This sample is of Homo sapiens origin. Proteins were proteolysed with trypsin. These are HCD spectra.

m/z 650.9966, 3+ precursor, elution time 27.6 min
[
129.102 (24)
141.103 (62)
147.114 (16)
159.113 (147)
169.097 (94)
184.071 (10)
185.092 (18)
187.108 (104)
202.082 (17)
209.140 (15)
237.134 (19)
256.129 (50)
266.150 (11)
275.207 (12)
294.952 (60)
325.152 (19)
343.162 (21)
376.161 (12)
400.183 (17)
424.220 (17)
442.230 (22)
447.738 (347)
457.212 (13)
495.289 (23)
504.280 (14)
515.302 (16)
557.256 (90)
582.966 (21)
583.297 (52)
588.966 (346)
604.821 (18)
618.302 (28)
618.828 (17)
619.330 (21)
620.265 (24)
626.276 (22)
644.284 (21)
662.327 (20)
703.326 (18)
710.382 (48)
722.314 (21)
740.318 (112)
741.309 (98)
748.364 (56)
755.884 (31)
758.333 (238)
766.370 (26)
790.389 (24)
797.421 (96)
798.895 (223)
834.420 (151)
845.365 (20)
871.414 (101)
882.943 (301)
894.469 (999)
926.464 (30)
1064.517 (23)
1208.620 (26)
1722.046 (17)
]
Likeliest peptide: VSPASSVDSNIPSSQGYKK - 99%
Intensity explained: 74%; Bonds covered: 14 of 18; Protein match: AF4/FMR2 family member 4 (AFF4, Q9UHB7); Protein's organism: Homo sapiens; Order not fixed by the main ion series: S6-V7, S9-N10, S14-Q15, G16-Y17
Matched peaks: 129.102 y1-H2O, 147.114 y1, 159.113 a2, 169.097 b2-H2O, 184.071 internal SN-H2O, 185.092 internal SP, 187.108 b2, 202.082 internal SN, 256.129 internal SPA, 266.150 b3-H2O, 275.207 y2, 343.162 internal SPAS, 400.183 internal PSSQ, 424.220 b5-H2O, 442.230 b5, 447.738 y8++, 495.289 y4, 504.280 y9++, 557.256 internal PASSVD, 588.966 y17+++, 604.821 y11++, 620.265 internal PSSQGY, 662.327 y12++, 710.382 y6, 790.389 y15-NH3++, 797.421 y7, 798.895 y15++, 834.420 y16++, 882.943 y17++, 894.469 y8, 926.464 y18++, 1208.620 y11